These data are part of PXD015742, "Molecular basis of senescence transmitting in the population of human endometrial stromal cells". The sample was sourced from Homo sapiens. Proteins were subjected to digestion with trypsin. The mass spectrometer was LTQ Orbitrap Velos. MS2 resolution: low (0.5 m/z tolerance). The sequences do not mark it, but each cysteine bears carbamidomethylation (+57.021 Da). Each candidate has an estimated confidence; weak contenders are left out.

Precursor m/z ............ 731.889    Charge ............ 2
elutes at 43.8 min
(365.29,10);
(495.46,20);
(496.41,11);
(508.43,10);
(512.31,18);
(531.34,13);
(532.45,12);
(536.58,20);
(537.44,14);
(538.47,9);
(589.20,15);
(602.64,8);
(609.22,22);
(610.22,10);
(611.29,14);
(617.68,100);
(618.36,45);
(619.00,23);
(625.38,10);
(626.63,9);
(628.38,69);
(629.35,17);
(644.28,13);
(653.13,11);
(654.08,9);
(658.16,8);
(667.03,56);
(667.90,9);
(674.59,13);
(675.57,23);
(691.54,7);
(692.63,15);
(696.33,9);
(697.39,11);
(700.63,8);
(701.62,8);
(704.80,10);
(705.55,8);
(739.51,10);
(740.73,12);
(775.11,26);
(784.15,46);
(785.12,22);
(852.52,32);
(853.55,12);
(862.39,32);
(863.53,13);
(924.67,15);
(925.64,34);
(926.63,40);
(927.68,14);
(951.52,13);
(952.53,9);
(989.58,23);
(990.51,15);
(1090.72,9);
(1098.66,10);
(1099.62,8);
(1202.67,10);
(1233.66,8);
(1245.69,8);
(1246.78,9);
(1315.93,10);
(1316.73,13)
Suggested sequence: LDGSTHLNIFFAK
Certainty: 99%
Also possible: none close
Elemental formula: C68H103N17O19 | Calculated monoisotopic mass: 1461.7616 Da | Explained intensity: 29% | Backbone bonds with an ion: 11 of 12 | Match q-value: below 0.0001 | Protein: Pappalysin-1 (PAPPA, Q13219) | Species: Homo sapiens | Residues whose order the peaks leave open: G3-S4
Ions assigned: 365.29 [y3] | 512.31 [y4] | 611.29 [b6] | 617.68 [y11++] | 625.38 [y5] | 675.57 [y12++] | 739.51 [y6] | 852.52 [y7] | 853.55 [y7 M+1] | 951.52 [b9] | 952.53 [b9 M+1] | 989.58 [y8] | 990.51 [y8 M+1] | 1090.72 [y9] | 1098.66 [b10] | 1099.62 [b10 M+1] | 1245.69 [b11] | 1316.73 [b12]